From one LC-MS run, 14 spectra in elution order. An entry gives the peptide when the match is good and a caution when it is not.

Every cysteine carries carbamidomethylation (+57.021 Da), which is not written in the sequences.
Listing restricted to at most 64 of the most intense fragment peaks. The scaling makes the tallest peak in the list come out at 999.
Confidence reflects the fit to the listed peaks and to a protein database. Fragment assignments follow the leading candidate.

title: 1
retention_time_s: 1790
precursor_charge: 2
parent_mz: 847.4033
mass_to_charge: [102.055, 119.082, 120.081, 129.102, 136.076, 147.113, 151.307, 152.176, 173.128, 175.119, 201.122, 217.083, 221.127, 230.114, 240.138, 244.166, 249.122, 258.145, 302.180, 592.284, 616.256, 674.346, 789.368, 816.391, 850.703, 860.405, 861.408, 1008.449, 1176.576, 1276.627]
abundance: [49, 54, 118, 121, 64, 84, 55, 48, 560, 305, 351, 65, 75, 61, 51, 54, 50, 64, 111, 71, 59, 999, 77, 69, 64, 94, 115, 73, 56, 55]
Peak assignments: 674.346 is y6, 173.128 is a2, 201.122 is b2, 175.119 is y1, 861.408 is y8 iso1, 860.405 is y8, 789.368 is y7, 217.083 is SE internal, 102.055 is Imm-E
Interpretation: TVSETSDIADPESSVR with an M+1 precursor
Estimated confidence: 90%

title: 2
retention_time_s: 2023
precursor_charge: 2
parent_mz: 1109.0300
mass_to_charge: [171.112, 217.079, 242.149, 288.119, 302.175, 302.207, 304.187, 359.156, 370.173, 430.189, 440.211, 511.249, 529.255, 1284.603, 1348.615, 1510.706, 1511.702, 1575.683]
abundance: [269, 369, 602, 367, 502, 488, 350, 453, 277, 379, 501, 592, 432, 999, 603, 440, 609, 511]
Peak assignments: 1511.702 is y14-CH4SO iso1, 1348.615 is y12, 242.149 is b3, 511.249 is b6-H2O, 359.156 is AASE internal, 1510.706 is y14-CH4SO, 529.255 is b6, 288.119 is ASE internal, 171.112 is b2
Interpretation: AVAASEIPEPGNSSEQM(+15.99)NLQK with an M+1 precursor
Estimated confidence: 60%

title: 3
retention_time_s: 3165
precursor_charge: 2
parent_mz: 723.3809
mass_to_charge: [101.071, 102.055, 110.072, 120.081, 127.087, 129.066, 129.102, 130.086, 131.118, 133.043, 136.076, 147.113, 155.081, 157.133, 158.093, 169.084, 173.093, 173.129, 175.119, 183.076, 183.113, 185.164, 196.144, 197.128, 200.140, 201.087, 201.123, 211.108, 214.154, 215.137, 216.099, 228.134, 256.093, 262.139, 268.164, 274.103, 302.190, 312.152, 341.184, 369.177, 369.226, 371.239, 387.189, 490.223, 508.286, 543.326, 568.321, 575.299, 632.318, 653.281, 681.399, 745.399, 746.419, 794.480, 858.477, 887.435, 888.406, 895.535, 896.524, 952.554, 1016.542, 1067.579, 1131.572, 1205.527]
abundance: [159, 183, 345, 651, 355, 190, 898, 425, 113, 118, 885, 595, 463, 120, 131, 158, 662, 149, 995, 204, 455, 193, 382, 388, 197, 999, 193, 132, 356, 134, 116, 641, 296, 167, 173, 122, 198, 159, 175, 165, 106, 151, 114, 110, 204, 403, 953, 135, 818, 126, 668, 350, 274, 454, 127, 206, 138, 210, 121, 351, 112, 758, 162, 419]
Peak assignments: 201.087 is b2, 175.119 is y1, 568.321 is y6-CH4SO, 632.318 is y6, 1067.579 is y11-CH4SO, 681.399 is y7-CH4SO, 173.093 is a2, 228.134 is LGG internal, 794.480 is y8-CH4SO, 952.554 is y10-CH4SO, 745.399 is y7, 256.093 is N(+0.98)GT-H2O internal, 895.535 is y9-CH4SO, 183.076 is b2-H2O, 102.055 is a1, 1131.572 is y11, 371.239 is y3, 575.299 is y5, 158.093 is y1-NH3, 858.477 is y8, 274.103 is N(+0.98)GT internal, 387.189 is LN(+0.98)GT internal, 1016.542 is y10
Interpretation: EALN(+0.98)GTLLGGM(+15.99)PVR with an M+1 precursor
Estimated confidence: 90%

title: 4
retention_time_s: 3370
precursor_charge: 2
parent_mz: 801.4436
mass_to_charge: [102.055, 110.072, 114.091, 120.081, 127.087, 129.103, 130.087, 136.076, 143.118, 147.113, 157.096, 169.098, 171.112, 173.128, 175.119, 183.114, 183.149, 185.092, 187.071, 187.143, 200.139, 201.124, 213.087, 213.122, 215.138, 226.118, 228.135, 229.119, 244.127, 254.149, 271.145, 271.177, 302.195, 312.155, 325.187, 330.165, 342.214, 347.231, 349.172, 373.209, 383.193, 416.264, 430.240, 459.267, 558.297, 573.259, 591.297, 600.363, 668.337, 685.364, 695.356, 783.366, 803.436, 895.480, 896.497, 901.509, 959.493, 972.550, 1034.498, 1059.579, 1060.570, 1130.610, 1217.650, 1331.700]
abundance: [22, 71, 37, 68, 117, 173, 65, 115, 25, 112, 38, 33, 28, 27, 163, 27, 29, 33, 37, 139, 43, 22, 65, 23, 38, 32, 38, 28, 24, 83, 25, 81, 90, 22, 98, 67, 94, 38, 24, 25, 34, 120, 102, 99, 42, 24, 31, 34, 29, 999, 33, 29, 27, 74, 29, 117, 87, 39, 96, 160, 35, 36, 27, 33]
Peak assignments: 129.103 is y1-H2O, 147.113 is y1, 325.187 is b3-NH3, 1034.498 is y9, 342.214 is b3, 254.149 is b2-NH3, 271.177 is b2, 895.480 is b8-NH3, 130.087 is y1-NH3, 1331.700 is y12, 591.297 is y5, 244.127 is y2-H2O, 349.172 is y3, 102.055 is Imm-E
Interpretation: (+43.01)-VKALITQDVEISDK
Estimated confidence: 20%
Lower-ranked matches: VK(+43.01)ALITQDVEISDK (15%)
Localization is not certain.

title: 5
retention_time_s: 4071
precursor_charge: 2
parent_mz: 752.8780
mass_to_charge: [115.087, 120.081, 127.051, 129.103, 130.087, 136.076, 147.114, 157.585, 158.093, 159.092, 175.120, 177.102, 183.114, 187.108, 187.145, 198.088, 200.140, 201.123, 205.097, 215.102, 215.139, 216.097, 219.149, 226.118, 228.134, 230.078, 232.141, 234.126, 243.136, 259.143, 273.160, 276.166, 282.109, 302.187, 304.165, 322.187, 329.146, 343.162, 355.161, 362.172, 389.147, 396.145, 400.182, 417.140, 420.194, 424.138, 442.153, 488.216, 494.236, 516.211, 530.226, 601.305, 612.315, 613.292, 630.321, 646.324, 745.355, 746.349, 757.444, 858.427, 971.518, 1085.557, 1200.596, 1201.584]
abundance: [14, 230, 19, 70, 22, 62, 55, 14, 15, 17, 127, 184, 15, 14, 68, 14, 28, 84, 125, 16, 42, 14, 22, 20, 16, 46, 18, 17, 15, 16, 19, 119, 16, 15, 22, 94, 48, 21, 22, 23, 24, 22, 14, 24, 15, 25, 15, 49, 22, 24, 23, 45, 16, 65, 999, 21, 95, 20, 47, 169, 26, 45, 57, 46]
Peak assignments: 630.321 is y5, 120.081 is Imm-F, 177.102 is a2, 858.427 is y7, 175.120 is y1, 205.097 is b2, 276.166 is y2, 745.355 is y6, 613.292 is y5-NH3, 1200.596 is y10, 329.146 is VDN internal, 230.078 is DN internal, 1085.557 is y9, 200.140 is NI-CO internal, 971.518 is y8, 516.211 is b5-NH3, 362.172 is FVD internal, 355.161 is PQE internal, 304.165 is b3, 343.162 is DNI internal, 646.324 is b6, 226.118 is PQ internal, 612.315 is y5-H2O, 228.134 is NI internal, 215.102 is VD internal, 259.143 is y2-NH3, 158.093 is y1-NH3, 187.108 is VD-CO internal
Interpretation: GFVDNIIDPQETR with an M+1 precursor
Estimated confidence: 99%

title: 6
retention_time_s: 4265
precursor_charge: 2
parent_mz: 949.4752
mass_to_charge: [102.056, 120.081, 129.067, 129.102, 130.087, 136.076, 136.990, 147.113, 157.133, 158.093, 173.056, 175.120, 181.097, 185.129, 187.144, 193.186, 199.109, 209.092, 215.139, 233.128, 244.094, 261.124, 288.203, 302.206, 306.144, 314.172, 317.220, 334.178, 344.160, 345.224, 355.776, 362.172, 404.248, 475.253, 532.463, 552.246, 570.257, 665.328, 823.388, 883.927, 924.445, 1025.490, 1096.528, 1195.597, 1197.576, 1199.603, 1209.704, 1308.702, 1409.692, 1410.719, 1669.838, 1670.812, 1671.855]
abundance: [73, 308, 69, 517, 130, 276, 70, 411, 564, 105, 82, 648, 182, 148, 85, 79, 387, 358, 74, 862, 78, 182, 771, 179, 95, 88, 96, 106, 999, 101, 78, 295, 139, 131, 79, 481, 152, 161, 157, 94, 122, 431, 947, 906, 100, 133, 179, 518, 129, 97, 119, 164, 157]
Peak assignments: 344.160 is PYT-H2O internal, 1096.528 is y9, 1195.597 is y10, 233.128 is PY-CO internal, 288.203 is y2, 175.120 is y1, 1025.490 is y8, 199.109 is a2, 209.092 is b2-H2O, 362.172 is PYT internal, 136.076 is Imm-Y, 261.124 is PY internal, 823.388 is y6, 570.257 is b5-H2O, 475.253 is PYTL internal, 924.445 is y7, 1669.838 is y14, 158.093 is y1-NH3, 306.144 is b3-H2O, 187.144 is TL-CO internal, 244.094 is NE internal, 215.139 is TL internal, 102.056 is a1
Interpretation: EPPYTLVATTNEYEIR with an M+2 precursor
Estimated confidence: 99%

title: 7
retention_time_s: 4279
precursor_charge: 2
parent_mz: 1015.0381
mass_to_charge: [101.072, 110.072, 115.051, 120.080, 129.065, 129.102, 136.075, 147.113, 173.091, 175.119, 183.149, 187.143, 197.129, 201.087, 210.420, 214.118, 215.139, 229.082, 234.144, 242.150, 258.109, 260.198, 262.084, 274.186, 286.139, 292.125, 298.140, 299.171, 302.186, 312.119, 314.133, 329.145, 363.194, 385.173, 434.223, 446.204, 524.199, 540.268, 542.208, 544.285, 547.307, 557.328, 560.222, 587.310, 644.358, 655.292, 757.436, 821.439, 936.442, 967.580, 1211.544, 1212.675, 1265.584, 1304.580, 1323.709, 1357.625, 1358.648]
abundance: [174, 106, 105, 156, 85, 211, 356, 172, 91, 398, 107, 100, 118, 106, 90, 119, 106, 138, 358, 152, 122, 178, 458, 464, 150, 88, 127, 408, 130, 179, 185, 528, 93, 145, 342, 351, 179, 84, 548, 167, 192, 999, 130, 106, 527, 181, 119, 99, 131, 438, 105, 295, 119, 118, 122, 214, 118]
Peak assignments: 557.328 is y5, 644.358 is y6, 967.580 is y9, 299.171 is b3, 446.204 is b4, 1212.675 is y12, 129.102 is y1-H2O, 260.198 is y2, 101.072 is Imm-Q, 147.113 is y1, 286.139 is STP internal, 385.173 is SPAE internal, 298.140 is PAE internal, 1323.709 is y13-NH3, 757.436 is y7
Interpretation: LANM(+15.99)LEQGSTPILSPAELK with an M+1 precursor
Estimated confidence: 99%

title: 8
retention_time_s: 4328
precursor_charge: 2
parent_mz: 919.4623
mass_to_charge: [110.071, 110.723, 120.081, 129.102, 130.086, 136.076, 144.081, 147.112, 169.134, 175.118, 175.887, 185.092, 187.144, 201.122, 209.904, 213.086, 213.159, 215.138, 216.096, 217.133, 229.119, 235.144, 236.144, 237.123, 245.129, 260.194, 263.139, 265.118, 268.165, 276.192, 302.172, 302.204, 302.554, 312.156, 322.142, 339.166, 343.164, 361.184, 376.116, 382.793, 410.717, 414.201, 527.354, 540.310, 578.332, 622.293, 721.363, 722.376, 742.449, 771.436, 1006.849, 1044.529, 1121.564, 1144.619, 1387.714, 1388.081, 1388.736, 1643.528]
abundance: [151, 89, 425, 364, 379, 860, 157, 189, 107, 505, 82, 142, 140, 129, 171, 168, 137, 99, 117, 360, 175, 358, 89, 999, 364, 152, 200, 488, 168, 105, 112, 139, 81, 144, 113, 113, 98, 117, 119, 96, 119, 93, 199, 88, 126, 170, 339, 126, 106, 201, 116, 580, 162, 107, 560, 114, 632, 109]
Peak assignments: 237.123 is a2, 136.076 is Imm-Y, 1044.529 is y10, 1387.714 is y13, 175.118 is y1, 265.118 is b2, 120.081 is Imm-F, 771.436 is y7, 322.142 is b3
Interpretation: TYGQPFVGTDSGPELLR with an M+1 precursor
Estimated confidence: 80%

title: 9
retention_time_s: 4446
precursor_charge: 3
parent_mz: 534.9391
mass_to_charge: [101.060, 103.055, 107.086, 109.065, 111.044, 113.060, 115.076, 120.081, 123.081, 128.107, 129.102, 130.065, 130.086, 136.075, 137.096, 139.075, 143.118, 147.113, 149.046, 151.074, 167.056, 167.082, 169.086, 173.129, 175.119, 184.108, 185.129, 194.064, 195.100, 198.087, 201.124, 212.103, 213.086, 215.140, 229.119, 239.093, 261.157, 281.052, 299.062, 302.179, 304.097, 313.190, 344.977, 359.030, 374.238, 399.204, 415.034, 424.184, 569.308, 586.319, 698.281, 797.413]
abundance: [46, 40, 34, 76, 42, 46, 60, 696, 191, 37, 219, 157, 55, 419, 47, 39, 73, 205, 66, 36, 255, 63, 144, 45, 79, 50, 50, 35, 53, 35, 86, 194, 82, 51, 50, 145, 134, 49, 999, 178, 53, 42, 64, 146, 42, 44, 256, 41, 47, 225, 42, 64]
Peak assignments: 120.081 is Imm-F, 586.319 is y5, 129.102 is y1-H2O, 147.113 is y1, 261.157 is y2, 143.118 is a2, 797.413 is y7, 130.086 is y1-NH3, 304.097 is GMD internal, 399.204 is y7 2+, 374.238 is y3, 424.184 is PNPD internal
Interpretation: VAGMDLFAPNPDINK with an M+1 precursor
Estimated confidence: 85%

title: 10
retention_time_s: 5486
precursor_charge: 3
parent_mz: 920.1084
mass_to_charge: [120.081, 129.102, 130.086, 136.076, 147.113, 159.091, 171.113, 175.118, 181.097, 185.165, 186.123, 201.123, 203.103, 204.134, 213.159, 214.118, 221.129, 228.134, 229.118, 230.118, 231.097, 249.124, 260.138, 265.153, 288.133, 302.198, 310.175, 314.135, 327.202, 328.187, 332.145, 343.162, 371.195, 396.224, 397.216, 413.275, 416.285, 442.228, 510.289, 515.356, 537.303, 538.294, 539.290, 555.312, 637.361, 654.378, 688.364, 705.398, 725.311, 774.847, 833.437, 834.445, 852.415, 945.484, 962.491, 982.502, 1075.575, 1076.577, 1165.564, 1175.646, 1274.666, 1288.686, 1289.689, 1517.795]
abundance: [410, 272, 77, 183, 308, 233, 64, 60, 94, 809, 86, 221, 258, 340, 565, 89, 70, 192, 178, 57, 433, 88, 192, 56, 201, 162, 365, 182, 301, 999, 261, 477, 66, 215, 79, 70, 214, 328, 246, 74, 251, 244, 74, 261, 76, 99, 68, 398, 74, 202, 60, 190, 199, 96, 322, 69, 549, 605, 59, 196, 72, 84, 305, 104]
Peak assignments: 231.097 is b2, 120.081 is Imm-F, 204.134 is y2, 147.113 is y1, 129.102 is y1-H2O, 332.145 is b3, 203.103 is a2, 159.091 is Imm-W, 416.285 is y4, 136.076 is Imm-Y, 314.135 is b3-H2O, 186.123 is y2-H2O, 130.086 is y1-NH3, 515.356 is y5, 1274.666 is y12, 982.502 is y19 2+, 688.364 is y13 2+
Interpretation: TETWFEPTFGEGTTSGYDHVVLVGK with an M+1 precursor
Estimated confidence: 90%

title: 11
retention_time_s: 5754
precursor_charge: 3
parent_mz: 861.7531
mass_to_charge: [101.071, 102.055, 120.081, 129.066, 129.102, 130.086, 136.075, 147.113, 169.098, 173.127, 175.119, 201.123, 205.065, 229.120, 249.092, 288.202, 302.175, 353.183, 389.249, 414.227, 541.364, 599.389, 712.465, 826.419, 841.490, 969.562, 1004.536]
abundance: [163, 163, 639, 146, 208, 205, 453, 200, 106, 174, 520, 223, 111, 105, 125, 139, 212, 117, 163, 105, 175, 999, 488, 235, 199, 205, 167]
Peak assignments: 599.389 is y5, 120.081 is Imm-F, 175.119 is y1, 712.465 is y6, 201.123 is b2, 969.562 is y8, 173.127 is a2, 389.249 is y3, 102.055 is Imm-E, 101.071 is Imm-Q, 129.066 is AG internal, 288.202 is y2, 205.065 is GM(+15.99) internal, 229.120 is LD internal
Interpretation: SISTAFGM(+15.99)LDAGNSDEQELPLTIR with an M+2 precursor
Estimated confidence: 80%
Lower-ranked matches: SISTAFGM(+15.99)LDAGN(+0.98)SDEQELPLTIR with an M+1 precursor (10%)
The extra dalton could be deamidation or an isotope peak.

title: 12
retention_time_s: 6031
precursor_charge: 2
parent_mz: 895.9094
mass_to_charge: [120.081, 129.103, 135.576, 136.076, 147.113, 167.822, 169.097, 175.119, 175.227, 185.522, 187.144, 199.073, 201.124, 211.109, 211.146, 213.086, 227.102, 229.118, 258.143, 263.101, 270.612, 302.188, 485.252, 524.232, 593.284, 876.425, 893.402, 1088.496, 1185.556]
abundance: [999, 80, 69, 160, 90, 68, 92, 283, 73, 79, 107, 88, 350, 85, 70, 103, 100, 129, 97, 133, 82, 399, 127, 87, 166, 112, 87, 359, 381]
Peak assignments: 120.081 is Imm-F, 1185.556 is y9, 1088.496 is y8, 201.124 is a2, 175.119 is y1, 593.284 is y9 2+, 136.076 is Imm-Y, 263.101 is FD internal, 229.118 is b2, 485.252 is y3, 876.425 is y6, 213.086 is PD internal, 211.109 is b2-H2O
Interpretation: EVFDNPPDIYDYFR with an M+1 precursor
Estimated confidence: 90%

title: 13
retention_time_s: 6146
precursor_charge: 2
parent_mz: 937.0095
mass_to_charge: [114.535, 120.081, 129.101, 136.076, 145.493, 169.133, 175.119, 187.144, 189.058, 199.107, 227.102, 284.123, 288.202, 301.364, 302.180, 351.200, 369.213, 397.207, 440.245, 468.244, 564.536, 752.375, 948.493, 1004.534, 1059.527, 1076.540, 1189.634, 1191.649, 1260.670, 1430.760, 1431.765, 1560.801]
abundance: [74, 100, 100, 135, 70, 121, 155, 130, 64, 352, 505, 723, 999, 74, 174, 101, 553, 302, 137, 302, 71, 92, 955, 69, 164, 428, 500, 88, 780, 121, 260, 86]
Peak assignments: 288.202 is y2, 948.493 is y7, 1260.670 is y10, 284.123 is PEG internal, 227.102 is PE internal, 1189.634 is y9, 1076.540 is y8, 199.107 is TP internal, 397.207 is PEGI internal, 468.244 is PEGIA internal, 1431.765 is y12 iso1, 1059.527 is y8-NH3, 175.119 is y1, 136.076 is Imm-Y, 187.144 is a2, 1430.760 is y12, 752.375 is y5
Interpretation: LTPEGIAIQPVYWDLR with an M+2 precursor
Estimated confidence: 99%

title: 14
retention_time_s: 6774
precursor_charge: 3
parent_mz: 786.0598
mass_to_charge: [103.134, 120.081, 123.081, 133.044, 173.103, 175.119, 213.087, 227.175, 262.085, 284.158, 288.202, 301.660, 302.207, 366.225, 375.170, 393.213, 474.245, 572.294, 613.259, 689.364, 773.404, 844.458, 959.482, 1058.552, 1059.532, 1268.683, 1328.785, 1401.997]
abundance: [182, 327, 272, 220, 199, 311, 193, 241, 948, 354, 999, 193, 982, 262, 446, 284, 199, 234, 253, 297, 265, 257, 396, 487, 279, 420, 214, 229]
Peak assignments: 288.202 is y2, 262.085 is b2, 1058.552 is y9, 375.170 is b3, 1268.683 is y11, 959.482 is y8, 175.119 is y1, 773.404 is y6, 844.458 is y7, 133.044 is Imm-C(cam), 474.245 is b4
Interpretation: TCIVPGEAGSNPLVDALQDELR with an M+2 precursor
Estimated confidence: 80%
Lower-ranked matches: TCIVPGEAGSN(+0.98)PLVDALQDELR with an M+1 precursor (5%)
The extra dalton could be deamidation or an isotope peak.

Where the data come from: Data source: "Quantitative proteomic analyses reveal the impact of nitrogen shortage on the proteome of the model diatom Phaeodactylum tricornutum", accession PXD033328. The sample is from Phaeodactylum tricornutum. 20 µg protein stacked in NuPAGE gel, in-gel trypsin digestion, tip-based strong cation exchange into 4 fractions, C18 desalting; nanoLC (Reprosil C18, 140 min gradient) on Q Exactive HF, data-dependent MS/MS. Sample conditions: strain: Pt1 CCMP2561; material: cells; time: 7 days. enzyme=trypsin. Instrument and fragmentation method: Q Exactive HF, HCD.